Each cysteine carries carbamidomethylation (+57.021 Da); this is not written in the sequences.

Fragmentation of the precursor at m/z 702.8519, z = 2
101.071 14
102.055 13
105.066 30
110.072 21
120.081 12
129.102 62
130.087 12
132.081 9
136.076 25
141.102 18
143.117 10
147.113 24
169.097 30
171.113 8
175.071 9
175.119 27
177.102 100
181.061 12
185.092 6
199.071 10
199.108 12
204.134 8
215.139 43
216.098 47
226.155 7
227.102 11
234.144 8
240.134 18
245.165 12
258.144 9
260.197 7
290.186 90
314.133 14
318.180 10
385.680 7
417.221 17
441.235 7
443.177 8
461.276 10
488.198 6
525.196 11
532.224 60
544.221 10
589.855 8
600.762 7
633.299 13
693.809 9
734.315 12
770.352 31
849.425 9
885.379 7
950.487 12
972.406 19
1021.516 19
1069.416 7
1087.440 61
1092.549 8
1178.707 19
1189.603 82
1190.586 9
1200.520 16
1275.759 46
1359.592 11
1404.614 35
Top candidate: SQPAATDSSVSVQK
Chance of being right: 0.99
Alternative assignments: n/a
Mods: none; Calculated monoisotopic mass: 1403.6892 Da; Precursor error: +0.0 ppm; Backbone bonds with an ion: 7 of 13; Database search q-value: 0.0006; Specificity: one end was not made by the enzyme
Peak assignments:
1189.603: y12
129.102: y1-H2O
216.098: b2
147.113: y1
1021.516: y10
101.071: Q immonium
950.487: y9
130.087: y1-NH3
461.276: y4
199.071: b2-NH3
258.144: y2-NH3
849.425: y8
1092.549: y11

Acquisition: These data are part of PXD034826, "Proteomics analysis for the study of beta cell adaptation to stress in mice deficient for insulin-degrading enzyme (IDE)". The biological source of the sample is Mus musculus. Recorded for this sample: strain: NOD; material: pancreatic islets. Proteolysis was carried out with trypsin. The mass spectrometer was timsTOF. The peak lists were processed by MaxQuant, which moves fragments of known charge to their 1+ m/z.